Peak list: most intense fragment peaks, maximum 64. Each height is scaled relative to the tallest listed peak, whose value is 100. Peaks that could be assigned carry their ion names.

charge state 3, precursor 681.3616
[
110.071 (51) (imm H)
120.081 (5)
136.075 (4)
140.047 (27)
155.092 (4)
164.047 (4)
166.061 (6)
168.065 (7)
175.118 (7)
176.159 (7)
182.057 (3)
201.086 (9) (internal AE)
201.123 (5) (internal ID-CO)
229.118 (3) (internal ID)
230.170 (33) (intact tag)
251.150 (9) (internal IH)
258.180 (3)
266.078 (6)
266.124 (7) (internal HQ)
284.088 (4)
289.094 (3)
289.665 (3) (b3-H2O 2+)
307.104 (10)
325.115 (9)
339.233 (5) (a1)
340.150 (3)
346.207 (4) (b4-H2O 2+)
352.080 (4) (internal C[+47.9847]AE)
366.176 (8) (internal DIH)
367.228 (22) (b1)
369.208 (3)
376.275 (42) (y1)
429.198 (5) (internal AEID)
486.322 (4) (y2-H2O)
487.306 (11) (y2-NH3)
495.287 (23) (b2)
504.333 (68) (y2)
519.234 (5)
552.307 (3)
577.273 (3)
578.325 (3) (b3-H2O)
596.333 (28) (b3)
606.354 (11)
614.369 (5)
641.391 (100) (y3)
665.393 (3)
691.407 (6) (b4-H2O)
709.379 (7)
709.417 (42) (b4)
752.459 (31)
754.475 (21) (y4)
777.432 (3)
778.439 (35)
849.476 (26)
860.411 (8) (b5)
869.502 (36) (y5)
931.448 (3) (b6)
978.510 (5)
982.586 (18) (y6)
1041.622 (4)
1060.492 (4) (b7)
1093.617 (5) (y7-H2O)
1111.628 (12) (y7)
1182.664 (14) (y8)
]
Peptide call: [+229.1629]-HQTLC[+47.9847]AEIDIHQK[+229.1629] (confidence 90%)
PTMs: a TMT 6/10/11-plex tag on the N-terminus, trioxidation on C5 and a TMT 6/10/11-plex tag on K13 | Molecular formula: C81[13C]8H146N22[15N]2O28S | Monoisotopic mass: 2041.0668 Da | Error: -1.9 ppm | Matched intensity: 71% | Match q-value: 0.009 | From protein: Spectrin beta chain (NEMVEDRAFT_v1g165235, A7S1C0) | Position in protein: 1508-1520 | Organism: Nematostella vectensis | Order taken from the database: none

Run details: Organism: Nematostella vectensis. Recorded for this sample: material: decellularized mesoglea (extracellular matrix). Proteins were digested with trypsin. Instrument | Q Exactive.